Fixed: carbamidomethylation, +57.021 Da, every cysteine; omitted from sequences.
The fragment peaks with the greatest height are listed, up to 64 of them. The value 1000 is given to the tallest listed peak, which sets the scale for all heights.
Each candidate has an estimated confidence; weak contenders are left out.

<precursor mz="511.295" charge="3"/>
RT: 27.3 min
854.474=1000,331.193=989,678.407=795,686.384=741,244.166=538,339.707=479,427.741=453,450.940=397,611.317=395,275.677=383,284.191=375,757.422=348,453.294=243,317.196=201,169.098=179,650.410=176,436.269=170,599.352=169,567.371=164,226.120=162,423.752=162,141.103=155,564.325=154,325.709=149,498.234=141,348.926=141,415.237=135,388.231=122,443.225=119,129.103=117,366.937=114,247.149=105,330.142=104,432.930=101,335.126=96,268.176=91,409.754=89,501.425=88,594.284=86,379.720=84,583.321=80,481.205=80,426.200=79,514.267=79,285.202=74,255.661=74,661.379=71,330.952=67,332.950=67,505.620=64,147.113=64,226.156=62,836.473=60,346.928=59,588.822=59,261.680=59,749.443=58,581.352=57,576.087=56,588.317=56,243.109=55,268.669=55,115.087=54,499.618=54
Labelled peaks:
147.11 y1+ +K
244.17 y2+ +P
599.35 y6+
686.38 y7+ +S
757.42 y8+ +A
854.47 y9+ +P
427.74 y9++
285.20 b2+ +KR
453.29 b4+ +PA
275.68 b5++ +P
678.41 b6+ +Q
339.71 b6++
388.23 b7++ +P
423.75 b8++ +A
588.32 b12++
129.10 y1-H2O+
226.16 y2-H2O+
268.18 b2-NH3+
436.27 b4-NH3+
661.38 b6-NH3+
331.19 b6-NH3++
379.72 b7-NH3++
415.24 b8-NH3++
650.41 a6+
505.62 parent-NH3+++
141.10 internal-PA-CO
169.10 internal-PA
226.12 internal-PQ
243.11 internal-GAN
330.14 internal-SGAN
498.23 internal-PASGAN
588.82 b12++ isotope
What it could be:
  KRPAPQPASGANIPK | secure, 99%
Modified residues: none
Chemical formula: C67H114N22O19
Taxon: Homo sapiens
Residues the ladder does not order: K1-R2, P3-A4, G10-N12

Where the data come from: The biological source of the sample is Homo sapiens. Dissociation method: HCD.